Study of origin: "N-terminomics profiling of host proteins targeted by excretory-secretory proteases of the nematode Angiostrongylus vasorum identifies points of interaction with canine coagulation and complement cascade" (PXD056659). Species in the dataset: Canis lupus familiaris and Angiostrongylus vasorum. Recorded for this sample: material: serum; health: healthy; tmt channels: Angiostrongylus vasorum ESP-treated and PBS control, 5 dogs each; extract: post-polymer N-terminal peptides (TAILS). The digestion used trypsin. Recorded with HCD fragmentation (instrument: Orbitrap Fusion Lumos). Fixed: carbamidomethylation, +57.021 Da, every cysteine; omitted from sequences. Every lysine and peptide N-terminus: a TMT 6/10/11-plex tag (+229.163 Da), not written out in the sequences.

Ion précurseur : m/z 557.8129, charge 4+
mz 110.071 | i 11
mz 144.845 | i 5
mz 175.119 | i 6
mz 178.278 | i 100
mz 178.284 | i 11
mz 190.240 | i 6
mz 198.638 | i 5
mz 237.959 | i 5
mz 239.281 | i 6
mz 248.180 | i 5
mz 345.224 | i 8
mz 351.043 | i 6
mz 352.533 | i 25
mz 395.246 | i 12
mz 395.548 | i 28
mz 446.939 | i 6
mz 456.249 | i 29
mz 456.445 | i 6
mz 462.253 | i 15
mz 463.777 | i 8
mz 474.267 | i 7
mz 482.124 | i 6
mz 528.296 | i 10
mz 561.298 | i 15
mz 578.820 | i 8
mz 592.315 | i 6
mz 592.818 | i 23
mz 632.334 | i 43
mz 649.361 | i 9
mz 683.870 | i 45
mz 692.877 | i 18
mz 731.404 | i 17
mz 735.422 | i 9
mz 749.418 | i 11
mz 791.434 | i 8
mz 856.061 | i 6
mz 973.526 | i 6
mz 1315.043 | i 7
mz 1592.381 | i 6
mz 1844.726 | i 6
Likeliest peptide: SKDHEELSLVASEAVR
Confidence: 0.99
Modified residues: only the fixed ones
Cleavages seen: 12 of 15
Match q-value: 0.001
Explained peaks: imm. H = 110.071 | y1 = 175.119 | y3 = 345.224 | b5^3 = 352.533 | b3^2 = 395.246 | b6^3 = 395.548 | b8^3 = 462.253 | b4^2 = 463.777 | y4 = 474.267 | b5^2 = 528.296 | y5 = 561.298 | b6^2 = 592.818 | y6 = 632.334 | b7^2 = 649.361 | b8-H2O^2 = 683.870 | b8^2 = 692.877 | y7 = 731.404 | b9^2 = 749.418